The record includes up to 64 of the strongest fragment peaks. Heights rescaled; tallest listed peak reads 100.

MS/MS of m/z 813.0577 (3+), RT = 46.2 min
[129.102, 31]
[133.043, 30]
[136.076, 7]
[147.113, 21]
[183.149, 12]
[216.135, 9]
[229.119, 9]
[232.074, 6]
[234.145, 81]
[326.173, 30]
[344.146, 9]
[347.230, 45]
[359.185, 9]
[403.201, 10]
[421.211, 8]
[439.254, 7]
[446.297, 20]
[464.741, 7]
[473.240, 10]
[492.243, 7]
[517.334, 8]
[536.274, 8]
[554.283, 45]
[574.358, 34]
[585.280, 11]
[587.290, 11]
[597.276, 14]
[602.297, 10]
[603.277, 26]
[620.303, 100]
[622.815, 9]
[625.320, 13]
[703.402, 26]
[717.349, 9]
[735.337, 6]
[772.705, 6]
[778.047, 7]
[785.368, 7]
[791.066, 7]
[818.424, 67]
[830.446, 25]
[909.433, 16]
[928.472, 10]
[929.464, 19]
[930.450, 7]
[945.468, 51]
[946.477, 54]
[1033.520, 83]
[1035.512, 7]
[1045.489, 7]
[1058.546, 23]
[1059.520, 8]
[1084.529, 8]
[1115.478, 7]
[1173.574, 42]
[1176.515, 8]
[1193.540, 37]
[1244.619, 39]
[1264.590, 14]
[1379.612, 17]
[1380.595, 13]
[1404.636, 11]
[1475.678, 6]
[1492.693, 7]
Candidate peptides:
#1 KYEAQPLDLDAC[+57.0215]SQDEGAVISK (99%)
Elemental formula: C103H165N27O39S
Protein: Transforming acidic coiled-coil-containing protein 1 (Tacc1, Q6Y685)
Position in protein: 468-489
Taxon: Mus musculus
Precursor neutral mass: 2436.151 Da
Order not fixed by the main ion series: K1-E3
Ion assignments: 620.303 [b5] | 1033.520 [y10] | 234.145 [y2] | 818.424 [y8] | 946.477 [y9] | 945.468 [b8] | 554.283 [internal-PLDLD] | 347.230 [y3] | 1173.574 [b10] | 1244.619 [b11] | 1193.540 [y11] | 574.358 [y6] | 129.102 [y1-H2O] | 326.173 [internal-PLD] | 133.043 [imm. C(cam)] | 703.402 [y7] | 603.277 [b5-NH3] | 830.446 [b7] | 1058.546 [b9] | 147.113 [y1] | 446.297 [y4] | 929.464 [y9-NH3] | 1379.612 [y13] | 909.433 [y17^2] | 1264.590 [y12] | 597.276 [y11^2] | 625.320 [internal-PLDLDA] | 587.290 [b10^2] | 1404.636 [b12] | 403.201 [b3-H2O] | 928.472 [y9-H2O] | 473.240 [b8^2] | 602.297 [b5-H2O] | 229.119 [internal-LD] | 622.815 [b11^2] | 359.185 [b6^2] | 717.349 [b6] | 344.146 [internal-DLD] | 216.135 [y2-H2O] | 421.211 [b3] | 1176.515 [y11-NH3] | 517.334 [y5] | 464.741 [y9-H2O^2] | 136.076 [imm. Y] | 439.254 [internal-PLDL] | 1492.693 [y14] | 492.243 [b4] | 1475.678 [y14-NH3] | 232.074 [internal-AC[+57.0215]]

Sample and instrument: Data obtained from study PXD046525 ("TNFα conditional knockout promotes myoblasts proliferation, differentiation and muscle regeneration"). Sampled organism(s): Mus musculus. Recorded for this sample: material: primary myoblasts; genotype: floxed control (Tnf flox); time: 2 days differentiation; extract: cytoplasmic protein fraction. The enzyme used for digestion was trypsin. Fragmentation by HCD; spectra measured on Orbitrap Exploris 480.